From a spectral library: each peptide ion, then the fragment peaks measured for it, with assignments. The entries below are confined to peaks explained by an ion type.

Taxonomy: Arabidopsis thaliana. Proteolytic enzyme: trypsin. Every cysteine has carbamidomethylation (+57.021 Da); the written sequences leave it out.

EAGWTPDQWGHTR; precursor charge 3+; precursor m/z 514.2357
159.0909/30 [W immonium]
173.0911/18 [a2]
175.1181/20 [y1]
183.0756/13 [b2-H2O]
213.0860/12 [internal-PD]
216.1123/9 [internal-GW-CO]
244.1071/21 [internal-GW]
341.1448/11 [internal-PDQ]
384.1829/11 [y6-NH3++]
426.1753/16 [b4-H2O]
470.2458/35 [y4]
489.7288/9 [y8-H2O++]
490.2269/10 [y8-NH3++]
498.7352/100 [y8++]
540.2516/10 [y9-H2O++]
549.2587/57 [y9++]
656.3254/31 [y5]
767.3546/11 [y6-NH3]
784.3840/22 [y6]
899.4095/23 [y7]
996.4618/30 [y8]
Estimated probability: 99%

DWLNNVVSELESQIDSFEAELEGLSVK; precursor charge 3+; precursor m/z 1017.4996
159.0913/34 [W immonium]
216.0984/40 [internal-SQ]
274.1200/49 [a2]
302.1151/84 [b2]
333.2157/99 [y3]
503.3207/85 [y5]
632.3599/47 [y6]
725.3304/47 [b6-NH3]
742.3573/87 [b6]
745.4537/54 [y7]
874.4976/43 [y8]
945.5287/85 [y9]
1074.5682/85 [y10]
1221.6371/32 [y11]
1308.6768/43 [y12]
1423.7039/100 [y13]
1536.7878/34 [y14]
Estimated probability: 99%

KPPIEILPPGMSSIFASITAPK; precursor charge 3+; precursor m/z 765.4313
226.1548/12 [b2]
244.1654/50 [y2]
252.1344/15 [internal-PPG]
315.2031/16 [y3]
416.2507/19 [y4]
437.2398/10 [internal-PPIE]
521.8195/9 [b10++]
550.3248/15 [internal-PPIEI]
616.3669/27 [y6]
663.4085/24 [internal-PPIEIL]
665.3666/11 [b13-H2O++]
678.4190/25 [b6]
687.4031/37 [y7]
752.3989/39 [y15++]
763.5081/9 [a7]
791.5034/100 [b7]
834.4730/97 [y8]
947.5547/19 [y9]
1034.5890/14 [y10]
1042.6287/42 [b10]
1121.6174/17 [y11]
1173.6664/10 [b11]
1329.7235/13 [b13-H2O]
Estimated probability: 99%